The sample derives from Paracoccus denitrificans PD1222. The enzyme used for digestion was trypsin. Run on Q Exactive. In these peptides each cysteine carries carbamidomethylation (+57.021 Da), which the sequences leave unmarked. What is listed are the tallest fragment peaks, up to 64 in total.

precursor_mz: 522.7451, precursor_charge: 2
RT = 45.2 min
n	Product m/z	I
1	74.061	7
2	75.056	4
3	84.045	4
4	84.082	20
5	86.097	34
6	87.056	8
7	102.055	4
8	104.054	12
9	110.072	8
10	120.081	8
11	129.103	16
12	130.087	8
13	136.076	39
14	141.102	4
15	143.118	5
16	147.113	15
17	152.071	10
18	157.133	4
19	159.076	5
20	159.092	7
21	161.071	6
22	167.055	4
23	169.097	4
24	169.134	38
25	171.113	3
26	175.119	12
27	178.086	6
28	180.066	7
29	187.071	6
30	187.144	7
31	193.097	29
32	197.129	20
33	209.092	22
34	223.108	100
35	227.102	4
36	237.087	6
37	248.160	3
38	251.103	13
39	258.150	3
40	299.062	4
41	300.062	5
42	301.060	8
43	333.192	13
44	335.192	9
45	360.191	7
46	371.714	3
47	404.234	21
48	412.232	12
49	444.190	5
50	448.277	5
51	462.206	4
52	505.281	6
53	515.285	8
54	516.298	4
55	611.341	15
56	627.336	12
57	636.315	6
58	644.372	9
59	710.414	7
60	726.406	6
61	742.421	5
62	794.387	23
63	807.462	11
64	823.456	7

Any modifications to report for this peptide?
No modification to report.

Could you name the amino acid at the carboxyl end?
That is lysine (K).

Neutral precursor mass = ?
1043.476 Da, obtained as 2 × (m/z − 1.00728).

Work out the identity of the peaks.
mz,ion
147.113,y1 +K
333.192,y2 +W
404.234,y3 +A
505.281,y4 +T
636.315,y5 +M
794.387,y7 +SA
251.103,b2 +SY
129.103,y1-H2O
130.087,y1-NH3
223.108,a2
74.061,imm. T
84.082,imm. K-NH3
104.054,imm. M
136.076,imm. Y
159.092,imm. W

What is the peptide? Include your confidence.
SYSAMTAWK
ID confidence: confident

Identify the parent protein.
Asparagine synthetase domain-containing protein (Pden_3554, A1B7Y0), residues 515 to 523.

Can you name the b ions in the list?
b2.

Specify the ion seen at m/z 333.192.
The ion y2 accounts for m/z 333.192: the last 2 residues (WK), charge 1+.

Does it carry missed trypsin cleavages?
No site was missed.